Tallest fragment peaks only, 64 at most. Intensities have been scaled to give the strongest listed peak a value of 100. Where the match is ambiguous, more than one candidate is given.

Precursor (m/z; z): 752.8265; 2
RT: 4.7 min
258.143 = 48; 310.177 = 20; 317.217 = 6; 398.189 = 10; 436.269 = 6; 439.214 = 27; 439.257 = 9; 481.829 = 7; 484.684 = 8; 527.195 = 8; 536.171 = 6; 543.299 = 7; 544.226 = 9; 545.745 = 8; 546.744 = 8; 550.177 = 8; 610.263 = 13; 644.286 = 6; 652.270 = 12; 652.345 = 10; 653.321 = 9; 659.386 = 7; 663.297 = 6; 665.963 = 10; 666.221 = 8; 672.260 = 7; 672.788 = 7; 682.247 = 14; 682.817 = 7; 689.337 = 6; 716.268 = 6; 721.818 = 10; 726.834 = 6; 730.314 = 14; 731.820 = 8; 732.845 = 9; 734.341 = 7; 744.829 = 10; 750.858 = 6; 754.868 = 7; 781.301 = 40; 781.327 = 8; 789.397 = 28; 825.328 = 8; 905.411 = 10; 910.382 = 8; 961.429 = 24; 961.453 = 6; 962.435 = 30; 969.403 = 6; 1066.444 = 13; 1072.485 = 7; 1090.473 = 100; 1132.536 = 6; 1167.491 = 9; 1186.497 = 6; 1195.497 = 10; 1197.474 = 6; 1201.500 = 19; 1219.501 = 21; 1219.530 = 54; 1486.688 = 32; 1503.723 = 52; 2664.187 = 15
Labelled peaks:
258.143,a2
310.177,y2
439.214,y3
544.226,b4
545.745,y9++
610.263,y10++
716.268,b6
789.397,y6
961.429,y8
1066.444,b9
1072.485,y9-H2O
1090.473,y9
1167.491,a10
1195.497,b10
1201.500,y10-H2O
1219.530,y10
Best match: [+57.0215]-DIEEGDHNVEYK (confidence 50%); D[+57.0215]IEEGDHNVEYK (confidence 20%)
Same sequence; the site is what is uncertain.
Measured neutral mass: 1503.638 Da

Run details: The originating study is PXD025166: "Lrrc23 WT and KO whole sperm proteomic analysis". organism=Mus musculus. Sample details: material: sperm; genotype: Lrrc23 knockout; extract: urea lysate, trypsin digest. Enzyme used for proteolysis: trypsin. What were the spectra measured on? timsTOF Pro.